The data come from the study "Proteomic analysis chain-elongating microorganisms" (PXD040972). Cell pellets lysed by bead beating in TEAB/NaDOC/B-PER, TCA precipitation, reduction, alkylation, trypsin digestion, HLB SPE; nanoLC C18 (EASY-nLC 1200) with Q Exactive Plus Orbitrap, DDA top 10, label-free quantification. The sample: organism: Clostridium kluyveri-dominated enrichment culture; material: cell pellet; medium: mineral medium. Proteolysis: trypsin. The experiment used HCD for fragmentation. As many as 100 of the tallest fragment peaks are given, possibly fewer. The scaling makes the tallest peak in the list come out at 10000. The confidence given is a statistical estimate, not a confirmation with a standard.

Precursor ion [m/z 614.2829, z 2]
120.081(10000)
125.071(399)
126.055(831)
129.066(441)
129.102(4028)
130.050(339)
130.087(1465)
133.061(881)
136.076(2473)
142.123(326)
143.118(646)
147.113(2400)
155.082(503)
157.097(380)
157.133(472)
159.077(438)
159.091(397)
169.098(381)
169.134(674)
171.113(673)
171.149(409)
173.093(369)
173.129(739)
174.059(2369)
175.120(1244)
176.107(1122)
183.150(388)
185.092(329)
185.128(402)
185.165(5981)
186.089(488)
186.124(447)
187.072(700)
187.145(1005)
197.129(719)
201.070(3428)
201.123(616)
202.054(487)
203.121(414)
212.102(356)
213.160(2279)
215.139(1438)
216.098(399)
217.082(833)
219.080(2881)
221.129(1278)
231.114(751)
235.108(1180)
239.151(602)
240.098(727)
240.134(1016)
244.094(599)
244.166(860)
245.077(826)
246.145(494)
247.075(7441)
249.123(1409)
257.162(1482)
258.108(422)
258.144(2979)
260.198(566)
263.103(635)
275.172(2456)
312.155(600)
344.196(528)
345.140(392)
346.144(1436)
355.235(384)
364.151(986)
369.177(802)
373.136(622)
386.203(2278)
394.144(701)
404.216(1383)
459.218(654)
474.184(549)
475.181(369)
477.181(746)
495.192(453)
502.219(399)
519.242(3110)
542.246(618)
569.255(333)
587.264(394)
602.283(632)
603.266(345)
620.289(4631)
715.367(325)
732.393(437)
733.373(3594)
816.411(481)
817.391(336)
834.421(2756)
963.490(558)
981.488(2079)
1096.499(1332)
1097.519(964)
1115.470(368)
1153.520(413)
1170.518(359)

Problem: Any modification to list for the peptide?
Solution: Yes. Mods: deamidation on N7.

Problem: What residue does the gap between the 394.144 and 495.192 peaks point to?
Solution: Delta = 101.048; match: threonine (T) (residue mass 101.048).

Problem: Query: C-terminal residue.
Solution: The residue is lysine (K).

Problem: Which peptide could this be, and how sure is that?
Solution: MDFTLTN[Deamidated]EQK
Probability correct: 99%

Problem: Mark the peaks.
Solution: 120.081 -> imm(F), 129.102 -> y1-H2O, 130.087 -> y1-NH3, 147.113 -> y1, 187.145 -> int. TL-CO, 197.129 -> int. TL-H2O, 215.139 -> int. TL, 217.082 -> int. TN[Deamidated], 219.080 -> a2, 221.129 -> int. FT-CO, 231.114 -> int. FT-H2O, 235.108 -> int. DF-CO, 240.098 -> int. EQ-H2O, 245.077 -> int. N[Deamidated]E, 247.075 -> b2, 249.123 -> int. FT, 257.162 -> y2-H2O, 258.108 -> int. EQ, 258.144 -> y2-NH3, 263.103 -> int. DF, 275.172 -> y2, 364.151 -> int. DFT, 373.136 -> int. N[Deamidated]EQ, 386.203 -> y3-H2O, 394.144 -> b3, 404.216 -> y3, 474.184 -> int. TN[Deamidated]EQ, 477.181 -> b4-H2O, 495.192 -> b4, 502.219 -> y4-NH3, 519.242 -> y4, 602.283 -> y5-H2O, 603.266 -> y5-NH3, 620.289 -> y5, 715.367 -> y6-H2O, 733.373 -> y6, 816.411 -> y7-H2O, 817.391 -> y7-NH3, 834.421 -> y7, 981.488 -> y8

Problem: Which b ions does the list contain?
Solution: b2, b3 and b4.

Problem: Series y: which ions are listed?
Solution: y1, y2, y3, y4, y5, y6, y7 and y8.

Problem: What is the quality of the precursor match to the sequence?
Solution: Calculated m/z 614.2817 implies an error of +1.9 ppm.

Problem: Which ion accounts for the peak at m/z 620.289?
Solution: The peak at m/z 620.289 comes from y5, that is, the last 5 residues (TNEQK), charge 1+.